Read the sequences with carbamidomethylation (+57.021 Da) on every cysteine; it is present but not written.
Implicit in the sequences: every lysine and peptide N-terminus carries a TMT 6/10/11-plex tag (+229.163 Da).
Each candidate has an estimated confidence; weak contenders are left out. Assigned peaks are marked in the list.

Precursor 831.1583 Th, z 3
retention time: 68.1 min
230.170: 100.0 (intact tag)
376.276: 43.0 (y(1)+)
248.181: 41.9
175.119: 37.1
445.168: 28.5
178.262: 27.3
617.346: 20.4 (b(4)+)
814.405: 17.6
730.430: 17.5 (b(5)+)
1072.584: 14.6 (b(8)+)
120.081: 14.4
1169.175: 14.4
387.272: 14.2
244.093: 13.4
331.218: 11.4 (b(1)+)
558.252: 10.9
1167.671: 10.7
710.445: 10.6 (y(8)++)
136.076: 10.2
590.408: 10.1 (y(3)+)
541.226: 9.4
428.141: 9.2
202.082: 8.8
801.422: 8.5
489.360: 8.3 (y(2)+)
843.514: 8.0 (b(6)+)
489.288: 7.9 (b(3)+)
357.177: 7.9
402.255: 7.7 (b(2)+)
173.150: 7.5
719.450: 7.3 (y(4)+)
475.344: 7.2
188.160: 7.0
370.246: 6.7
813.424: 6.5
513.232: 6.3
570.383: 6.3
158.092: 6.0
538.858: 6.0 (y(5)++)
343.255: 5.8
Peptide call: TASQLLNDLTEKETLK [99%]
Precursor error: +0.7 ppm; Intensity explained: 44%; Precursor neutral mass: 2490.453 Da

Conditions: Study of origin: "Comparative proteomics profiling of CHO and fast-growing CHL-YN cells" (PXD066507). The sample was taken from Cricetulus griseus. Sample conditions: tmt channels: CHO-K1-IgG cells, CHL-YN-IgG cells, lung tissue (triplicates); fraction: 12. Digestion of the proteins employed trypsin. Spectra were acquired by HCD fragmentation; the instrument was Orbitrap Fusion Lumos.